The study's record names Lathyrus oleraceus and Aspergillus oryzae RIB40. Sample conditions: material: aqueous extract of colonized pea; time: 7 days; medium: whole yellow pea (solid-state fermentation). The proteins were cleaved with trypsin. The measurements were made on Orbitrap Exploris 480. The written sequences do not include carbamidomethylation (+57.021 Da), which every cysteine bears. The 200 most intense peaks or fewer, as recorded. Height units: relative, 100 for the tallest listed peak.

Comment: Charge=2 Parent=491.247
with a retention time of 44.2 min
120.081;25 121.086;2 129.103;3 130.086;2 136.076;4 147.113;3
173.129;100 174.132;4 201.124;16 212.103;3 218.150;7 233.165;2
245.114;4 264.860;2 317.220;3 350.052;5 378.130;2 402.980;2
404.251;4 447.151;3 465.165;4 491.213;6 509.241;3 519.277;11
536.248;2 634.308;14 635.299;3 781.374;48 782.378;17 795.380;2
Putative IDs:
#1 SLFDDSVAK | 0.99
Elemental formula: C43H68N10O16; Share of listed intensity explained: 89%; Bond coverage: 7 of 8; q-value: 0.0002
Peak assignments: 147.11 = y1, 218.15 = y2, 317.22 = y3, 404.25 = y4, 519.28 = y5, 634.31 = y6, 781.37 = y7, 201.12 = b2, 129.10 = y1-H2O, 130.09 = y1-NH3, 173.13 = a2, 378.13 = FDD internal, 465.17 = FDDS internal, 491.21 = LFDD internal, 120.08 = imm F, 121.09 = imm F isotope, 174.13 = a2 isotope, 782.38 = y7 isotope